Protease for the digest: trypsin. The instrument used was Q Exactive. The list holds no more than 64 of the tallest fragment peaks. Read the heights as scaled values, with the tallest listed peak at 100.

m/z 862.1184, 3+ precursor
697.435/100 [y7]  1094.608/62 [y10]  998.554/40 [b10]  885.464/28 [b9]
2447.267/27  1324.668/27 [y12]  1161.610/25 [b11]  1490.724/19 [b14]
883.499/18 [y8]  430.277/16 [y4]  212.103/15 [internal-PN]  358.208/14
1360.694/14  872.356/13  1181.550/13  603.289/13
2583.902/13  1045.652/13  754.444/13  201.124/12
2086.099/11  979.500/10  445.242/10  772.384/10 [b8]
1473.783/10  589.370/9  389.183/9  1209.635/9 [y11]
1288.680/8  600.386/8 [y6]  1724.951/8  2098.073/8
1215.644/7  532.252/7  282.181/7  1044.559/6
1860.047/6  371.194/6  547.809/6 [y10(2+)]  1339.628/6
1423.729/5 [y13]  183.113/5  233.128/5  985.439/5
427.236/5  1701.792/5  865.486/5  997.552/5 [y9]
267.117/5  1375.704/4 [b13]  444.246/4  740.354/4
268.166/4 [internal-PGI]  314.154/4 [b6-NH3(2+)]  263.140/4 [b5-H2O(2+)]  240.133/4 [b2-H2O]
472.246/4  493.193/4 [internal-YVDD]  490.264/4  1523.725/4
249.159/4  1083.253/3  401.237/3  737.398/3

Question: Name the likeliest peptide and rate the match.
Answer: KEVEGTAGLLYVDDPNWPGIGVVR (0.99)
Another precursor seems to contribute: LSVTGAEIVKPYTPVSESLLSDFKEPVLSPNK, charge 4, m/z 861.97; its peaks: b2 201.124, y3 358.208, b4 401.237, y4 445.242, y7 754.444, y13 1473.783, y19 2086.099, y22 2447.267